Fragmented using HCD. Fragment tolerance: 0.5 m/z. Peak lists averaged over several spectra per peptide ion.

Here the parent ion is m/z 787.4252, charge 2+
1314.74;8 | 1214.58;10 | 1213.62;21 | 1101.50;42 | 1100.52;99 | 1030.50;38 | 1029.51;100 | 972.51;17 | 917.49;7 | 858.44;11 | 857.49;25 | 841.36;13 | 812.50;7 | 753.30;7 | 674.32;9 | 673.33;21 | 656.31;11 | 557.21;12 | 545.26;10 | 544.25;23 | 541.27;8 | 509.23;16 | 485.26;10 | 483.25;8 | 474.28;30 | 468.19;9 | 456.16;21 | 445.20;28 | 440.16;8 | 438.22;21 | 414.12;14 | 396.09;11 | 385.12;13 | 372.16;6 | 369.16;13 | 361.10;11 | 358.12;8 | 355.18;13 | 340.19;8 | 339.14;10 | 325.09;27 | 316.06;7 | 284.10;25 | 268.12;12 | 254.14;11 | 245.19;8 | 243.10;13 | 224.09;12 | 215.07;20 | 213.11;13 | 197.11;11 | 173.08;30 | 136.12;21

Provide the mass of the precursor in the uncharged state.
Result 1572.836 Da; calc: (m/z − 1.00728) × 2.

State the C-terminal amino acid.
Lysine (K).

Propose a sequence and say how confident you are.
1) ATSTLAGDLAEVNAIK (near certain, 99%)

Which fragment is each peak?
1029.51  y10
1100.52  y11
1101.50  y11+i
474.28  b5
173.08  b2
445.20  y4
857.49  y8
544.25  y5
456.16  b5-H2O
1213.62  y12
673.33  y6
972.51  y9
243.10  y2-NH3
858.44  y8+i
361.10  b4
656.31  y6-NH3
1214.58  y12+i
545.26  b6
674.32  y6+i
812.50  b9-H2O

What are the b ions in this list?
b2, b4, b5 and b6.

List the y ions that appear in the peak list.
y4, y5, y6, y8, y9, y10, y11 and y12.